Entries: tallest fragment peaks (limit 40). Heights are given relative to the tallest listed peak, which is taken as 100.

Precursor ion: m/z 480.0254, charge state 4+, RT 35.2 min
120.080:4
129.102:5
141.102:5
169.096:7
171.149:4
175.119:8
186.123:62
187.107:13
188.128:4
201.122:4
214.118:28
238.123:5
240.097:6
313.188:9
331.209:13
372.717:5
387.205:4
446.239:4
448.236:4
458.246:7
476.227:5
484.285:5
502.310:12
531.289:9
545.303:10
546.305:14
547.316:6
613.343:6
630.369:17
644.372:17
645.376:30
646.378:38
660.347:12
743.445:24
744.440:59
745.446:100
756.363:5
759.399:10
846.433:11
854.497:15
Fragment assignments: y1 +R 175.119, y4 +AQK 502.310, y5 +Q 630.369, y6 +L 743.445, b11^2+ 644.372, y5-NH3 613.343, y8-NH3^2+ 484.285, b2-NH3 240.097, b4-NH3 476.227, b4-H2O^2+ 238.123, b6-NH3 660.347, b8-H2O^2+ 458.246, internal-ALQ 313.188
Best candidate: QQVHALQQQLLQAQKR (highly likely)
PTMs: none
Mass error: +1.1 ppm
Matched intensity: 22%
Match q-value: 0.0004

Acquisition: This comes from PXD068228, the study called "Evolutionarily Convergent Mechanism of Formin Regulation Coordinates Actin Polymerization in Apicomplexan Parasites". organism=Toxoplasma gondii ME49. The sample: strain: ME49; extract: in-gel tryptic digest. Digestion protease: trypsin. The mass spectrometer used for acquisition was Orbitrap Eclipse.